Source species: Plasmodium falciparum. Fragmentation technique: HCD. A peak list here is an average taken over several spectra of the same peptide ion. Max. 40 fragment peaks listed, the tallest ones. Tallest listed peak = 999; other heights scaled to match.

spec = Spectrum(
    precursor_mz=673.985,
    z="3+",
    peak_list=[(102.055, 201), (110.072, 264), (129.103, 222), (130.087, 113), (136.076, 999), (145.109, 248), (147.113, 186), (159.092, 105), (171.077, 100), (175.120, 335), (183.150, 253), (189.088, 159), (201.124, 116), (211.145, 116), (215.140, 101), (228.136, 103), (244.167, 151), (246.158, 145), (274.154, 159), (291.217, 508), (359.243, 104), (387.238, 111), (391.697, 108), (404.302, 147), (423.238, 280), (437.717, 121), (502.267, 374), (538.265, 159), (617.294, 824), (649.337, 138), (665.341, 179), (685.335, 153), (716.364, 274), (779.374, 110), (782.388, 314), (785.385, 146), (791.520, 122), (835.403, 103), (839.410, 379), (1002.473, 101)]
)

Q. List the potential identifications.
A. {"[+144.1021]-EIDDVSTNYGPFDFTR": 0.99}

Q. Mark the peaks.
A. 102.055 is immonium E; 136.076 is immonium Y; 145.109 is whole tag; 171.077 is int(ST-H2O); 175.120 is y(1); 189.088 is int(ST); 246.158 is a(1); 274.154 is b(1); 359.243 is a(2); 387.238 is b(2); 391.697 is y(6) 2+; 423.238 is y(3); 502.267 is b(3); 538.265 is y(4); 617.294 is b(4); 685.335 is y(5); 716.364 is b(5); 782.388 is y(6); 785.385 is b(6)-H2O; 839.410 is y(7); 1002.473 is y(8)

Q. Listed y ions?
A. y1, y3, y4, y5, y6, y7 and y8.